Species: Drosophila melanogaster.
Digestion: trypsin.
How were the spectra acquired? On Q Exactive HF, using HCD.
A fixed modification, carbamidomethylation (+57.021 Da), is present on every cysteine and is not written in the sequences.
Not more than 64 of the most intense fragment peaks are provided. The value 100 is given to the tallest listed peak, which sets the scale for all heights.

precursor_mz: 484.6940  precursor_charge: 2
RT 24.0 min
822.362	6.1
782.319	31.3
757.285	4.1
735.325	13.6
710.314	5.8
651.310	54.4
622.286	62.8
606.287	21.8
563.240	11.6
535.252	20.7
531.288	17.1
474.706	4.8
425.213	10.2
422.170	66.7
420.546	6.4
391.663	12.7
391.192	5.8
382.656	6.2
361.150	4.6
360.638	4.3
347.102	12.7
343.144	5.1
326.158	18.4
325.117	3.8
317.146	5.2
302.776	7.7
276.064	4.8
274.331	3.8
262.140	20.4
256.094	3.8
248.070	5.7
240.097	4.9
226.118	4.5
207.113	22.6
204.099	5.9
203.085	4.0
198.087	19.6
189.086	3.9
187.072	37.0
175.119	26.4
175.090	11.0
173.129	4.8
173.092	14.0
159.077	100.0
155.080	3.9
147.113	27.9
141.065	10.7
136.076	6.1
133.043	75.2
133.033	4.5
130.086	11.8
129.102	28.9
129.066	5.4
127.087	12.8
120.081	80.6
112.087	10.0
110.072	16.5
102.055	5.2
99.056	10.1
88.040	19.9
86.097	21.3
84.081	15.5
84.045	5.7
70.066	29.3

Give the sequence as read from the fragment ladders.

At charge 2+, a precursor m/z of 484.6940 gives a neutral mass of 967.373 Da.

Stepping through the y ions from the C-terminus, beginning from water plus a proton (19.018):
y1 147.113: +128.095 = K
y2 262.140: +115.027 = D
y3 422.170: +160.030 = C(+57.02)
y4 535.252: +113.082 = L/I
y5 622.286: +87.034 = S
y6 782.319: +160.033 = C(+57.02)
MH+ - last y ion: 186.06 = a gap that could be W, or A + D, or E + G

b ladder as read from the N-terminus, with a proton (1.007) as the base:
b(n) 187.072: +186.065 = a gap that could be W, or A + D, or E + G
b(n) 347.102: +160.030 = C(+57.02)

Together the steps give <gap 186.065>CSLCDK, with each open stretch written as its mass. L is written for L/I.

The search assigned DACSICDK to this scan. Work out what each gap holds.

DA accounts for the 186.065 gap (calc. 186.064).
The whole peptide comes to 967.374 Da, against 967.373 measured.

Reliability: 99%
Annotation: 147.11 y1, 262.14 y2, 422.17 y3, 535.25 y4, 622.29 y5, 782.32 y6, 391.66 y6^2+, 187.07 b2, 347.10 b3, 129.10 y1-18, 130.09 y1-17, 382.66 y6-18^2+, 88.04 a1, 159.08 a2, 248.07 int(CS), 276.06 int(CD), 84.08 imm K-17, 86.10 imm L/I, 133.04 imm C(cam)